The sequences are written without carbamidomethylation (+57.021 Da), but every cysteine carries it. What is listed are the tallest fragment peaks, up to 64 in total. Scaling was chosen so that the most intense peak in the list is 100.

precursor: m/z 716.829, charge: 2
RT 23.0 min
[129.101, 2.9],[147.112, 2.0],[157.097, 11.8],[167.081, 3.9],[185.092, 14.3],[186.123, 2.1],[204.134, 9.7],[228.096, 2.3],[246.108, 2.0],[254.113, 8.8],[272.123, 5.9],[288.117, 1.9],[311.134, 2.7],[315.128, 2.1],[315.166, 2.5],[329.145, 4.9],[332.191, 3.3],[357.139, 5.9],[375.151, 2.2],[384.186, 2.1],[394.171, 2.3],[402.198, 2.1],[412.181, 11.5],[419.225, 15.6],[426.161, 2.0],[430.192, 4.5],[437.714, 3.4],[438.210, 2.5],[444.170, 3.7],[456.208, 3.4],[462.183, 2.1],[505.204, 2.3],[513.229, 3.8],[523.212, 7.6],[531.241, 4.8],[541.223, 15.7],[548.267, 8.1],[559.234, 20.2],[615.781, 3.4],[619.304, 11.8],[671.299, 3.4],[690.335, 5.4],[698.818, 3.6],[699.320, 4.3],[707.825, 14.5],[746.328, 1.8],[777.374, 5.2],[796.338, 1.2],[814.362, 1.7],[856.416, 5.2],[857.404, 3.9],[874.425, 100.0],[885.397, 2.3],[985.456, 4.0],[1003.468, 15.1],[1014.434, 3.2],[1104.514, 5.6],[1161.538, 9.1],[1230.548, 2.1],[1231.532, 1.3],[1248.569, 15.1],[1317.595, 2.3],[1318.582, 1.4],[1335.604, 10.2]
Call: PSSGTEPSAAESQGK, 99%
PTMs: none
Chemical formula: C57H93N17O26
Theoretical neutral mass: 1431.6478 Da
Taxon: Homo sapiens
Precursor neutral mass: 1431.643 Da
Stretches of unproven order: none
Fragment matches:
| m/z | ion |
|---|---|
| 147.112 | y1 |
| 204.134 | y2 |
| 332.191 | y3 |
| 419.225 | y4 |
| 548.267 | y5 |
| 619.304 | y6 |
| 690.335 | y7 |
| 777.374 | y8 |
| 874.425 | y9 |
| 437.714 | y9++ |
| 1003.468 | y10 |
| 1104.514 | y11 |
| 1161.538 | y12 |
| 1248.569 | y13 |
| 1335.604 | y14 |
| 185.092 | b2 |
| 272.123 | b3 |
| 329.145 | b4 |
| 430.192 | b5 |
| 559.234 | b6 |
| 814.362 | b9 |
| 885.397 | b10 |
| 1014.434 | b11 |
| 129.101 | y1-H2O |
| 186.123 | y2-H2O |
| 315.166 | y3-NH3 |
| 402.198 | y4-NH3 |
| 531.241 | y5-NH3 |
| 856.416 | y9-H2O |
| 857.404 | y9-NH3 |
| 985.456 | y10-H2O |
| 1230.548 | y13-H2O |
| 1231.532 | y13-NH3 |
| 615.781 | y13-H2O++ |
| 1317.595 | y14-H2O |
| 1318.582 | y14-NH3 |
| 167.081 | b2-H2O |
| 254.113 | b3-H2O |
| 311.134 | b4-H2O |
| 412.181 | b5-H2O |
| 541.223 | b6-H2O |
| 157.097 | a2 |
| 707.825 | prec-H2O++ |
| 228.096 | int(SGT-H2O) |
| 246.108 | int(SGT) |
| 288.117 | int(GTE) |
| 375.151 | int(SGTE) |
| 456.208 | int(PSAAE) |

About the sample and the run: This one is from Homo sapiens. Fragmented by HCD.